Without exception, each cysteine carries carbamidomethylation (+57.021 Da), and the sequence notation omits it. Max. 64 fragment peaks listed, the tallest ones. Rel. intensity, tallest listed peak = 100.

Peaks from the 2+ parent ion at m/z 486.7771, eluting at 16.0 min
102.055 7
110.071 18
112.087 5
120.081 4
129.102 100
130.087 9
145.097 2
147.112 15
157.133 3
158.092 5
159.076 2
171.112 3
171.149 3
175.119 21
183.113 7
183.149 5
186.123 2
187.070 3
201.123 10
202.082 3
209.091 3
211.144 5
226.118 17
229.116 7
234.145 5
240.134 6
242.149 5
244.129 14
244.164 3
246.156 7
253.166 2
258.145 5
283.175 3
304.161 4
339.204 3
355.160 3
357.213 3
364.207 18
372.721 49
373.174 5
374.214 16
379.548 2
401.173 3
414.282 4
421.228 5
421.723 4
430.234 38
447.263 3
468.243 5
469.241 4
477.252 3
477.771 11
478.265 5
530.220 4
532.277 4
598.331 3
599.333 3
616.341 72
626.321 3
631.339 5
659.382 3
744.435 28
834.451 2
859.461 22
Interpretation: LDKEIQAR
Match probability: 0.99
Also possible: n/a
Modified residues: none | Chemical formula: C41H73N13O14 | Calculated monoisotopic mass: 971.5400 Da | Precursor error: -0.4 ppm | Explained intensity: 57% | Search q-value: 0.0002 | Observed mass: 971.540 Da | Residues whose order the peaks leave open: E4-I5
Assignments: 102.055 -> imm E, 112.087 -> imm R-NH3, 158.092 -> y1-NH3, 175.119 -> y1, 201.123 -> a2, 229.116 -> b2, 240.134 -> internal KE-H2O, 242.149 -> internal IQ, 244.129 -> internal DK, 246.156 -> y2, 258.145 -> internal KE, 339.204 -> b3-H2O, 355.160 -> internal DKE-H2O, 357.213 -> b3, 372.721 -> y6^2, 373.174 -> internal DKE, 374.214 -> y3, 421.228 -> y7-H2O^2, 421.723 -> y7-NH3^2, 430.234 -> y7^2, 468.243 -> b4-H2O, 477.771 -> parent-H2O^2, 478.265 -> parent-NH3^2, 598.331 -> y5-H2O, 599.333 -> b5, 616.341 -> y5, 744.435 -> y6, 859.461 -> y7

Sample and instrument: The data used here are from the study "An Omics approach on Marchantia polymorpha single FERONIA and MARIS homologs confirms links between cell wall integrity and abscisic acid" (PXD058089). Organism: Marchantia polymorpha. Digestion of the proteins employed trypsin. For these measurements the instrument was Q Exactive Plus and fragmentation was done by HCD.